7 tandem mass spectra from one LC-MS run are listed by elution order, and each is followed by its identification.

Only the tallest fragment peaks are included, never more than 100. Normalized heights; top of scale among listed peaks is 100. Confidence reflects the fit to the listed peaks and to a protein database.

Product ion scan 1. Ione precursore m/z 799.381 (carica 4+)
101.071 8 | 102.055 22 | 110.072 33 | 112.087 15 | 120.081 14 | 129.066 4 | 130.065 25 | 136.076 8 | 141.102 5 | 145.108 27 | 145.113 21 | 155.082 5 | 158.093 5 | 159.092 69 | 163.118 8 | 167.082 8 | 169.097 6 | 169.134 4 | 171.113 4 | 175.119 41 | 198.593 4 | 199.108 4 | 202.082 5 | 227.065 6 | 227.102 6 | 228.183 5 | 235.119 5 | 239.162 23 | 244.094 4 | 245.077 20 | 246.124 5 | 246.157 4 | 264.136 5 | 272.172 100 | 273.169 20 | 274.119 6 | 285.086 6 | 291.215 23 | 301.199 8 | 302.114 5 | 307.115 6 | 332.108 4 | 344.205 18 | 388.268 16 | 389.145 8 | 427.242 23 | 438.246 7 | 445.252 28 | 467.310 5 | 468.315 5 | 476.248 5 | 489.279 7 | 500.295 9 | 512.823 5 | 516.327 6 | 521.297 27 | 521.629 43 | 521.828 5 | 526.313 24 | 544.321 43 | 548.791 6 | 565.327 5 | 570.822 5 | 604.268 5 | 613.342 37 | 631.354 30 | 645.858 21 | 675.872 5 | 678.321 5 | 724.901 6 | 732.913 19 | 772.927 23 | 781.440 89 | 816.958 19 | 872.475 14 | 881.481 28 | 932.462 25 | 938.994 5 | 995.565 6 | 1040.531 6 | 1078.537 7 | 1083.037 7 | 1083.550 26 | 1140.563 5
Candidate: [+144.1021]-QATVSWDSGGSDEAPPK[+144.1021]PSRPGYPS[+79.9663]PR
Certainty: good
Molecular formula: C130[13C]6H209N38[15N]2O47P; Matched intensity: 62%; Order taken from the database: W6-D7, S8-S25
Ions assigned: 175.12 -> y1 +R | 272.17 -> y2 +P | 273.17 -> b1 +[+144.1021]-Q | 344.21 -> b2 +A | 445.25 -> b3 +T | 544.32 -> b4 +V | 631.35 -> b5 +S | 932.46 -> b7 +WD | 158.09 -> y1-NH3 | 438.25 -> y4-H3PO4 | 732.91 -> y12-H3PO4++ | 781.44 -> y13-H3PO4++ | 816.96 -> y14-H3PO4++ | 881.48 -> y15-H3PO4++ | 938.99 -> y16-H3PO4++ | 1083.04 -> y20-H3PO4++ | 1140.56 -> y21-H3PO4++ | 427.24 -> b3-H2O | 526.31 -> b4-H2O | 613.34 -> b5-H2O | 516.33 -> a4 | 141.10 -> internal AP-CO | 155.08 -> internal PG | 169.10 -> internal AP | 202.08 -> internal SGG | 227.07 -> internal DE-H2O | 245.08 -> internal DE | 246.12 -> internal SW-CO | 274.12 -> internal SW | 302.11 -> internal WD | 332.11 -> internal SDE | 389.15 -> internal SWD | 467.31 -> internal PPK[+144.1021] | 101.07 -> imm. Q | 102.06 -> imm. E | 112.09 -> imm. R-NH3 | 136.08 -> imm. Y | 159.09 -> imm. W | 145.11 -> cleaved tag

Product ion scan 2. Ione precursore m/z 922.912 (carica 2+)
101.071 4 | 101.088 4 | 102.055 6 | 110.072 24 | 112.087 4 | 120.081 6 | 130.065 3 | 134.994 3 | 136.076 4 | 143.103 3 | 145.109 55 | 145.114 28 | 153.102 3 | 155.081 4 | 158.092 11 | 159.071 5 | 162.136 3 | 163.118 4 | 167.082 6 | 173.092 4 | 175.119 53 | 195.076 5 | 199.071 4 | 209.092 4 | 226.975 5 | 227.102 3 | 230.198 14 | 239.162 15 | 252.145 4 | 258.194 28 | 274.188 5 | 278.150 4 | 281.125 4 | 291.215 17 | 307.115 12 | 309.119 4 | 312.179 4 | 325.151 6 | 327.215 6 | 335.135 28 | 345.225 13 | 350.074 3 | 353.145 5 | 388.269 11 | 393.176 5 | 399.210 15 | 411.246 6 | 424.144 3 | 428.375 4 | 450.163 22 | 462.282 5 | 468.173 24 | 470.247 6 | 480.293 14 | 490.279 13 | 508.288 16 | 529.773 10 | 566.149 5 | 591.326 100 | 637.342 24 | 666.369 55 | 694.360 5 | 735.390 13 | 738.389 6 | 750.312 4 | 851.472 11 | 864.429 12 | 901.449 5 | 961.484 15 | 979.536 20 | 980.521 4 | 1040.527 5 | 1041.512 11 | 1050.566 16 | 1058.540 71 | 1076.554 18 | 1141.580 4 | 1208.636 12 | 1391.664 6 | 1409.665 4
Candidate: [+144.1021]-ISYT[+79.9663]PPES[+79.9663]PVASHR
Certainty: firm
Molecular formula: C72[13C]3H119N20[15N]O29P2; Matched intensity: 56%; Order taken from the database: T4-S8, P9-V10
Ions assigned: 175.12 -> y1 +R | 312.18 -> y2 +H | 399.21 -> y3 +S | 470.25 -> y4 +A | 666.37 -> y6 +PV | 258.19 -> b1 +[+144.1021]-I | 345.23 -> b2 +S | 508.29 -> b3 +Y | 158.09 -> y1-NH3 | 735.39 -> y7-H3PO4 | 864.43 -> y8-H3PO4 | 961.48 -> y9-H3PO4 | 1058.54 -> y10-H3PO4 | 529.77 -> y10-H3PO4++ | 327.22 -> b2-H2O | 490.28 -> b3-H2O | 591.33 -> b4-H3PO4 | 230.20 -> a1 | 480.29 -> a3 | 209.09 -> internal PE-H2O | 227.10 -> internal PE | 102.06 -> imm. E | 110.07 -> imm. H | 112.09 -> imm. R-NH3 | 136.08 -> imm. Y | 145.11 -> cleaved tag

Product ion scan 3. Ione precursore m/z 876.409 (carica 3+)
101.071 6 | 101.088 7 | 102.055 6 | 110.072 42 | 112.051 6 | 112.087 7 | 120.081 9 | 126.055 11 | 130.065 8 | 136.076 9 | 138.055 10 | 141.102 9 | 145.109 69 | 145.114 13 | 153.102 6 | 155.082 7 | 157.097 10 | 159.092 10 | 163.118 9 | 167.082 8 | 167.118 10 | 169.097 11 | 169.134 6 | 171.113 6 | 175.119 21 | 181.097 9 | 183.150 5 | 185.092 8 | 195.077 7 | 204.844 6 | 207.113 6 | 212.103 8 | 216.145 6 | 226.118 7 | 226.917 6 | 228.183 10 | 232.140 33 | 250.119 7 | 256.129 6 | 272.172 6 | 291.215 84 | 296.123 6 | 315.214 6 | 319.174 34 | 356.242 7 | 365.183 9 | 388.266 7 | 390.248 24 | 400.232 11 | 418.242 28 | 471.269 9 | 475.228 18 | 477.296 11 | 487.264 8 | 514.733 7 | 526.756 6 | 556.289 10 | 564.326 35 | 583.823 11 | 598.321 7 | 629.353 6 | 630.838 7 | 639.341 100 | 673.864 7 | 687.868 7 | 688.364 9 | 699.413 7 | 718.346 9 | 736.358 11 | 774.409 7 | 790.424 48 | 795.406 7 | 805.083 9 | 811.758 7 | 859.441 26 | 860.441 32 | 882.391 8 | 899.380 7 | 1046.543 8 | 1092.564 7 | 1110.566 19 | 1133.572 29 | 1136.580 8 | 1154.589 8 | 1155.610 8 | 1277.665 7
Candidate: [+144.1021]-SSVSSGSWK[+144.1021]T[+79.9663]PPTS[+79.9663]PESWK[+144.1021]
Certainty: good
Lower-ranked matches: [+144.1021]-SSVS[+79.9663]SGSWK[+144.1021]TPPTS[+79.9663]PESWK[+144.1021], speculative
The site of the modification is ambiguous.
Molecular formula: C102[13C]9H173N26[15N]3O40P2; Matched intensity: 49%; Order taken from the database: S4-S7, W8-S14, P15-E16
Ions assigned for the leading candidate: 291.22 -> y1 +K[+144.1021] | 477.30 -> y2 +W | 564.33 -> y3 +S | 790.42 -> y5 +PE | 232.14 -> b1 +[+144.1021]-S | 319.17 -> b2 +S | 418.24 -> b3 +V | 736.36 -> b7 | 859.44 -> y6-H3PO4 | 1154.59 -> y9-H3PO4 | 400.23 -> b3-H2O | 487.26 -> b4-H2O | 718.35 -> b7-H2O | 1277.67 -> b10-H3PO4 | 639.34 -> b10-H3PO4++ | 687.87 -> b11-H3PO4++ | 390.25 -> a3 | 102.06 -> imm. E | 159.09 -> imm. W | 145.11 -> cleaved tag | 688.36 -> b11-H3PO4++ M+1

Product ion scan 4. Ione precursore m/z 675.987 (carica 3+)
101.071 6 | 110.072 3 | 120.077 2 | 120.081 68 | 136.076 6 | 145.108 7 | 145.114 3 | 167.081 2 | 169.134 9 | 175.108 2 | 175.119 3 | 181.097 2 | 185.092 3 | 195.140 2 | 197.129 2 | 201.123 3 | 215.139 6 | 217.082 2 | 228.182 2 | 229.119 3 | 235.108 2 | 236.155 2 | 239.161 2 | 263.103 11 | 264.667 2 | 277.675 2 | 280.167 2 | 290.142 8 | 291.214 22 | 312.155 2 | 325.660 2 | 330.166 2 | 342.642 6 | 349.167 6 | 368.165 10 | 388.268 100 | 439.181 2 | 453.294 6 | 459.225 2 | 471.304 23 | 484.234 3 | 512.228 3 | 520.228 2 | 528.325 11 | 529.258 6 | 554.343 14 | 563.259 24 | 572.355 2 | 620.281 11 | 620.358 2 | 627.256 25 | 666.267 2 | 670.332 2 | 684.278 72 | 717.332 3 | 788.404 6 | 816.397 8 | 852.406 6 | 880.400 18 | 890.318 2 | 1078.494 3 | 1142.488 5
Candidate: [+144.1021]-GM[+15.9949]YDGPVFDLTTT[+79.9663]PK[+144.1021]
Certainty: firm
Molecular formula: C82[13C]6H137N18[15N]2O30PS; Matched intensity: 80%; Order taken from the database: G1-M2, P6-V7, F8-D9, L10-T11, T12-T13
Ions assigned: 291.21 -> y1 +K[+144.1021] | 388.27 -> y2 +P | 670.33 -> y4 +TT[+79.9663] | 349.17 -> b2 +[+144.1021]-GM[+15.9949] | 512.23 -> b3 +Y | 627.26 -> b4 +D | 684.28 -> b5 +G | 880.40 -> b7 +PV | 1142.49 -> b9 +FD | 471.30 -> y3-H3PO4 | 236.16 -> y3-H3PO4++ | 572.36 -> y4-H3PO4 | 563.26 -> b4-CH4SO | 620.28 -> b5-CH4SO | 666.27 -> b5-H2O | 717.33 -> b6-CH4SO | 816.40 -> b7-CH4SO | 1078.49 -> b9-CH4SO | 484.23 -> a3 | 852.41 -> a7 | 169.13 -> internal PV-CO | 197.13 -> internal PV | 201.12 -> internal DL-CO | 215.14 -> internal LT | 229.12 -> internal DL | 235.11 -> internal FD-CO | 263.10 -> internal FD | 312.16 -> internal DLT-H2O | 330.17 -> internal DLT | 459.23 -> internal PVFD | 120.08 -> imm. F | 136.08 -> imm. Y | 145.11 -> cleaved tag

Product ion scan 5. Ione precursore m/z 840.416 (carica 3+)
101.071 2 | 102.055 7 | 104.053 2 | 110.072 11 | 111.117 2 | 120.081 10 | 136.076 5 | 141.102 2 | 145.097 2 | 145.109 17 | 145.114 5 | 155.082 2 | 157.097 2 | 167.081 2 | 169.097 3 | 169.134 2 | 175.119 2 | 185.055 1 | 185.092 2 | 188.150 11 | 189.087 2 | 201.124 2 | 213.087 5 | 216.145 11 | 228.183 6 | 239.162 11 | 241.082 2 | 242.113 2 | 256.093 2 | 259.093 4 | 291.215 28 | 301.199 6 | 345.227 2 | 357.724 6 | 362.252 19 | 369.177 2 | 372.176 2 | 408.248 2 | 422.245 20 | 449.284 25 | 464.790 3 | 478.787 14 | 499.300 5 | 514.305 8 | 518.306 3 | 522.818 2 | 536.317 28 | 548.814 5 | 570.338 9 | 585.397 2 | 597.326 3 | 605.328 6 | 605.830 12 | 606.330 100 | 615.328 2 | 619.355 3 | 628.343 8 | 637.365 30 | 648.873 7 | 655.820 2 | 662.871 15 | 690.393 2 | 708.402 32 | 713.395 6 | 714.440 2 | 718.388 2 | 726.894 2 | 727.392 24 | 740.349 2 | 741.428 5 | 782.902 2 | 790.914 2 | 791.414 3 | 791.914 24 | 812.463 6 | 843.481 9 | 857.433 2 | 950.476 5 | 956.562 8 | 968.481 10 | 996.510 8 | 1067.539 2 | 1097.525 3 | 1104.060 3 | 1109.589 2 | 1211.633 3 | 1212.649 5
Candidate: [+144.1021]-APK[+144.1021]EELAS[+79.9663]DLEEMATSSAK[+144.1021]
Certainty: firm
Molecular formula: C95[13C]9H176N24[15N]3O40PS; Matched intensity: 74%; Order taken from the database: P2-K3, S8-L10, E12-M13
Ions assigned: 291.22 -> y1 +K[+144.1021] | 362.25 -> y2 +A | 449.28 -> y3 +S | 536.32 -> y4 +S | 637.37 -> y5 +T | 708.40 -> y6 +A | 968.48 -> y8 +EM | 1097.53 -> y9 +E | 216.15 -> b1 +[+144.1021]-A | 585.40 -> b3 +PK[+144.1021] | 714.44 -> b4 +E | 357.72 -> b4++ | 843.48 -> b5 +E | 422.25 -> b5++ | 956.56 -> b6 +L | 478.79 -> b6++ | 514.31 -> b7++ +A | 345.23 -> y2-NH3 | 518.31 -> y4-H2O | 619.36 -> y5-H2O | 690.39 -> y6-H2O | 950.48 -> y8-H2O | 548.81 -> b8-H3PO4++ | 606.33 -> b9-H3PO4++ | 662.87 -> b10-H3PO4++ | 727.39 -> b11-H3PO4++ | 791.91 -> b12-H3PO4++ | 857.43 -> b13-H3PO4++ | 188.15 -> a1 | 189.09 -> internal TS | 241.08 -> internal EE-H2O | 259.09 -> internal EE | 372.18 -> internal EEL | 499.30 -> internal PK[+144.1021]E | 628.34 -> internal PK[+144.1021]EE | 741.43 -> internal PK[+144.1021]EEL | 812.46 -> internal PK[+144.1021]EELA | 102.06 -> imm. E | 104.05 -> imm. M | 145.11 -> cleaved tag

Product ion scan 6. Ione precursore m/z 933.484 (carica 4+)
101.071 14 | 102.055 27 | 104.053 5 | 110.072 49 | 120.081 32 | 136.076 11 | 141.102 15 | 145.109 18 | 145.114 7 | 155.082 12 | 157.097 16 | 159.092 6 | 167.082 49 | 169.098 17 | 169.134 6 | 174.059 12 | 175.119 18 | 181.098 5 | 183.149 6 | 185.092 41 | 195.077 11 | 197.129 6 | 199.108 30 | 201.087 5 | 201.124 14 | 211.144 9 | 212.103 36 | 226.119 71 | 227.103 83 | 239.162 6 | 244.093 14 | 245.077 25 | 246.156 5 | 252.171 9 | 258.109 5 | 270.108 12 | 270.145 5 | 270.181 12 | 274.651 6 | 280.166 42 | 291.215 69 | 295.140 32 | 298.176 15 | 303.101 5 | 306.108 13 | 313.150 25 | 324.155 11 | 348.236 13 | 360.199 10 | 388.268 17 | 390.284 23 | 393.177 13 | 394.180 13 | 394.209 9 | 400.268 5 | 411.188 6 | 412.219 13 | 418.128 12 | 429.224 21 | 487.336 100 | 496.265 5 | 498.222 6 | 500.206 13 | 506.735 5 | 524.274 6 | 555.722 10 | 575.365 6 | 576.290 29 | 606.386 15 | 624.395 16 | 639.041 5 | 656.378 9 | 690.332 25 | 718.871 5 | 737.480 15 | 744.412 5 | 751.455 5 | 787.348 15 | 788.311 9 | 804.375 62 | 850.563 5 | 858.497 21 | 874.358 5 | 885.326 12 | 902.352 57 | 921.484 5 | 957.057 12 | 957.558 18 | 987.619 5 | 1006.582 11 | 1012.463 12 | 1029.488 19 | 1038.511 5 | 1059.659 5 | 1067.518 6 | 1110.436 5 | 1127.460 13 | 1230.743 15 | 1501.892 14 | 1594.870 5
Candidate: [+144.1021]-TNS[+79.9663]FNNPQPEPSLPAPNTVTAVTAAHILHPVK[+144.1021]
Certainty: firm
Molecular formula: C158[13C]6H261N44[15N]2O51P; Matched intensity: 51%; Order taken from the database: S3-N5, P7-Q8, P9-A15, P16-V19, T20-V22, T23-A25
Ions assigned: 291.22 -> y1 +K[+144.1021] | 390.28 -> y2 +V | 487.34 -> y3 +P | 624.40 -> y4 +H | 737.48 -> y5 +L | 850.56 -> y6 +I | 987.62 -> y7 +H | 1230.74 -> y10 +TAA | 1501.89 -> y13 +TAV | 751.46 -> y13++ | 957.06 -> y17++ | 246.16 -> b1 +[+144.1021]-T | 360.20 -> b2 +N | 788.31 -> b5 +S[+79.9663]FN | 902.35 -> b6 +N | 1127.46 -> b8 +PQ | 606.39 -> y4-H2O | 429.22 -> b3-H3PO4 | 576.29 -> b4-H3PO4 | 690.33 -> b5-H3PO4 | 804.38 -> b6-H3PO4 | 885.33 -> b6-NH3 | 1029.49 -> b8-H3PO4 | 1110.44 -> b8-NH3 | 874.36 -> a6 | 280.17 -> internal PSL-H2O | 295.14 -> internal PNT-H2O | 298.18 -> internal PSL | 313.15 -> internal PNT | 324.16 -> internal PEP | 411.19 -> internal PEPS | 412.22 -> internal PNTV | 524.27 -> internal PEPSL | 101.07 -> imm. Q | 102.06 -> imm. E | 110.07 -> imm. H | 120.08 -> imm. F | 145.11 -> cleaved tag | 957.56 -> y17++ M+1

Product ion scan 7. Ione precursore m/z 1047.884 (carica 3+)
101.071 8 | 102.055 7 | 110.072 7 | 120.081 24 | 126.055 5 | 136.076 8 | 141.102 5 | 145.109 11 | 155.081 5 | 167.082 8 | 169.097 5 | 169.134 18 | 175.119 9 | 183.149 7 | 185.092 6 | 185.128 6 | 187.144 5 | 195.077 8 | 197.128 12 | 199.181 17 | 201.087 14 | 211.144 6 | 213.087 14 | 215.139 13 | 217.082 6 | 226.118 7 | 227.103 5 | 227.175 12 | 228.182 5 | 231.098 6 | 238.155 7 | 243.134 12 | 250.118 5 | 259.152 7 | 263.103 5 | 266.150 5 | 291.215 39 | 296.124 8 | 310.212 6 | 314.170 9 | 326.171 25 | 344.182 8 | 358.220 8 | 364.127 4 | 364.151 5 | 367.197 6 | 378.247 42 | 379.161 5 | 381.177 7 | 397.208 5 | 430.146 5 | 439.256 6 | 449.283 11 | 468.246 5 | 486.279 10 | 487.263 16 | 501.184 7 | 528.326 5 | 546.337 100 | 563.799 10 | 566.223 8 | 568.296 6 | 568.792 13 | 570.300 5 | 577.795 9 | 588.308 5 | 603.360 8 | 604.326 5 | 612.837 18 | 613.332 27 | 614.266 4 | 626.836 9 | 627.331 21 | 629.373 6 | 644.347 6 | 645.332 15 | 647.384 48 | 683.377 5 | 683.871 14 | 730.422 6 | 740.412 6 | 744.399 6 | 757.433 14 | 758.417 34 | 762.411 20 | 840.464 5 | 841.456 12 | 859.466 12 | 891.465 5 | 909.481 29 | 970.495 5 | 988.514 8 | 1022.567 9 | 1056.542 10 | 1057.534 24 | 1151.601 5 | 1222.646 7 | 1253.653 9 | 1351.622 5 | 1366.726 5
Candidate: [+144.1021]-NVQTGLTES[+79.9663]PVLLETLAEIFDTPASK[+144.1021]
Certainty: good
Molecular formula: C131[13C]6H226N31[15N]2O48P; Matched intensity: 60%; Order taken from the database: T4-G5, T7-L16
Ions assigned: 291.22 -> y1 +K[+144.1021] | 378.25 -> y2 +S | 449.28 -> y3 +A | 546.34 -> y4 +P | 647.38 -> y5 +T | 762.41 -> y6 +D | 909.48 -> y7 +F | 1022.57 -> y8 +I | 1151.60 -> y9 +E | 1222.65 -> y10 +A | 259.15 -> b1 +[+144.1021]-N | 358.22 -> b2 +V | 486.28 -> b3 +Q | 644.35 -> b5 +TG | 757.43 -> b6 +L | 528.33 -> y4-H2O | 629.37 -> y5-H2O | 744.40 -> y6-H2O | 891.47 -> y7-H2O | 570.30 -> b4-NH3 | 740.41 -> b6-NH3 | 840.46 -> b7-H2O | 841.46 -> b7-NH3 | 970.50 -> b8-NH3 | 1056.54 -> b9-H3PO4 | 141.10 -> internal PA-CO | 169.10 -> internal PA | 169.13 -> internal PV-CO | 185.13 -> internal LA | 187.14 -> internal LT-CO | 197.13 -> internal PV | 199.18 -> internal LL-CO | 201.09 -> internal AE | 213.09 -> internal TE-H2O | 215.14 -> internal LT | 217.08 -> internal DT | 227.18 -> internal LL | 231.10 -> internal TE | 243.13 -> internal LE | 263.10 -> internal FD | 310.21 -> internal PVL | 314.17 -> internal LAE | 326.17 -> internal LTE-H2O | 344.18 -> internal LTE | 364.13 -> internal S[+79.9663]PV | 364.15 -> internal FDT | 101.07 -> imm. Q | 102.06 -> imm. E | 120.08 -> imm. F | 145.11 -> cleaved tag

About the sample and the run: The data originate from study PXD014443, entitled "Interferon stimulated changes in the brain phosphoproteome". The sample was prepared from Mus musculus. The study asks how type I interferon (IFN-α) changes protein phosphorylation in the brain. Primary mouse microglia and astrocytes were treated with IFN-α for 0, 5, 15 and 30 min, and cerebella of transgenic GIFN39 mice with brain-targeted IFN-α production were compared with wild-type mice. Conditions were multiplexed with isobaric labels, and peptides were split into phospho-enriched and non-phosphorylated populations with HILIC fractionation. Recorded for this sample: material: primary astrocytes; extract: singly phosphorylated peptides; fraction: 2. The enzyme used for digestion was trypsin. Data acquired on Q Exactive.